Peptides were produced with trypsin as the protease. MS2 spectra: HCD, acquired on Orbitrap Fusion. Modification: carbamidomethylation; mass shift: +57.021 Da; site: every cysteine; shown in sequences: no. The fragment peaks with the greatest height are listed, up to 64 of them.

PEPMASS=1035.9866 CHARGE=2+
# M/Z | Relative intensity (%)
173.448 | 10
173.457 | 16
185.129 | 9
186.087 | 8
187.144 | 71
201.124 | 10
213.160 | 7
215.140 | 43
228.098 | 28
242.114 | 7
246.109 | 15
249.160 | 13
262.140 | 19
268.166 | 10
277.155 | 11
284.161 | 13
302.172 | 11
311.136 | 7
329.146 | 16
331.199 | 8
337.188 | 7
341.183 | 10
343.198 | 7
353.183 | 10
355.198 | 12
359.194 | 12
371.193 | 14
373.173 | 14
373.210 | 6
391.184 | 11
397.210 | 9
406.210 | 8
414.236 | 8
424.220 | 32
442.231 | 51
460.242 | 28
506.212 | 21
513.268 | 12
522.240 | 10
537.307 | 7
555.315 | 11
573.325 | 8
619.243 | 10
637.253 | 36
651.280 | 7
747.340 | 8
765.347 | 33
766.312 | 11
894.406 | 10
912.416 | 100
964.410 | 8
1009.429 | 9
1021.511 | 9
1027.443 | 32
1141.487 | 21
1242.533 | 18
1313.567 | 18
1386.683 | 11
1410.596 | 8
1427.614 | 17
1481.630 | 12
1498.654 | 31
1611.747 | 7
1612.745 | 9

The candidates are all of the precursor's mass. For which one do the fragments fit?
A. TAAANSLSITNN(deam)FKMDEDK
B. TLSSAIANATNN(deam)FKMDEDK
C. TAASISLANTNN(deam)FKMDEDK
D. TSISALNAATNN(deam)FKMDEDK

B, that is, TLSSAIANATNN(deam)FKMDEDK. Looking at matched b and y ions, we get 9 for A, 17 for B, 10 for C and 15 for D.

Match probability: 0.98
Explained peaks: AI internal 185.129, AN internal 186.087, a2 187.144, LS internal 201.124, b2 215.140, SSA-H2O internal 228.098, SSA internal 246.109, y2 262.140, b3-H2O 284.161, b3 302.172, SAIA internal 343.198, LSSA internal 359.194, b4-H2O 371.193, y3-H2O 373.173, y3 391.184, b5-H2O 442.231, b5 460.242, y4 506.212, N(deam)FKM internal 522.240, b6-H2O 555.315, b6 573.325, y5-H2O 619.243, y5 637.253, y6-H2O 747.340, y6 765.347, y7-H2O 894.406, y7 912.416, y8-H2O 1009.429, y8 1027.443, y9 1141.487, y10 1242.533, y11 1313.567, y12-NH3 1410.596, y12 1427.614, y13-NH3 1481.630, y13 1498.654, y14 1611.747, y14 isotope 1612.745